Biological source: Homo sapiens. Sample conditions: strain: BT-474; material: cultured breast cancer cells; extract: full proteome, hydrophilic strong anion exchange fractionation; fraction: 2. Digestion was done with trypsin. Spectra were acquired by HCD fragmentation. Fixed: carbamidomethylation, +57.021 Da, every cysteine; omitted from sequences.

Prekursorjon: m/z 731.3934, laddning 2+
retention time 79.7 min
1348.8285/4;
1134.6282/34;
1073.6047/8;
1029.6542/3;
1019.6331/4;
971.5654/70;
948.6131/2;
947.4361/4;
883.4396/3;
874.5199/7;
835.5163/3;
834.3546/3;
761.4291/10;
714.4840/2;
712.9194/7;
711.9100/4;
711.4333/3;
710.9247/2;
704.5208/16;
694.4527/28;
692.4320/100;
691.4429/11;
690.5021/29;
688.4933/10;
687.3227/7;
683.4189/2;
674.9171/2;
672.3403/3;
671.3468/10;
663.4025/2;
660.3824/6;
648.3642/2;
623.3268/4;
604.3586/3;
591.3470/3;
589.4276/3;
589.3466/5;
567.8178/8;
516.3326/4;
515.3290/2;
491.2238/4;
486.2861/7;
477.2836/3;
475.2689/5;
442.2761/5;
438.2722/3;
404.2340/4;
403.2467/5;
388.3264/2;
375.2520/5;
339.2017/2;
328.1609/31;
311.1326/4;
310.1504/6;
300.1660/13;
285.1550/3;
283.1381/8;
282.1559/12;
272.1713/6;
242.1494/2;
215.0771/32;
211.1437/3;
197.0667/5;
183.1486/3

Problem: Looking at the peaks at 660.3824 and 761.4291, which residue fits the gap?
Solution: That is a gap of 101.0467, so it matches threonine (T) (residue mass 101.0477).

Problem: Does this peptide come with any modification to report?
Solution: Yes, it bears carbamylation on the N-terminus.

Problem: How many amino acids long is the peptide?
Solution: It has 13 residues.

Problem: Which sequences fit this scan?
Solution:
  [Carbamyl]-NGIYPLTAFGLPR 0.99

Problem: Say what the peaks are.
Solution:
m/z 971.5654: y9
m/z 1134.6282: y10
m/z 215.0771: b2
m/z 328.1609: b3
m/z 300.1660: a3
m/z 761.4291: y7
m/z 567.8178: y10^2
m/z 486.2861: y9^2
m/z 874.5199: y8
m/z 272.1713: y2
m/z 660.3824: y6
m/z 310.1504: b3-18
m/z 442.2761: y4
m/z 589.3466: y5
m/z 197.0667: b2-18
m/z 491.2238: b4
m/z 311.1326: b3-17
m/z 211.1437: int. PL
m/z 477.2836: y9-18^2
m/z 183.1486: int. PL-28

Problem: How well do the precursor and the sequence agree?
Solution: Since the calculated m/z is 731.3961, the error works out to -3.7 ppm.

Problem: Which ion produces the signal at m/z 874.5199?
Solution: For m/z 874.5199, the assignment is y8: the last 8 residues (LTAFGLPR), charge 1+.

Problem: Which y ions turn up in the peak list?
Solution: y2, y4, y5, y6, y7, y8, y9 and y10.

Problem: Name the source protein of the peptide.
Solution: Nuclear receptor-binding protein (NRBP1, Q9UHY1), residues 399 to 411.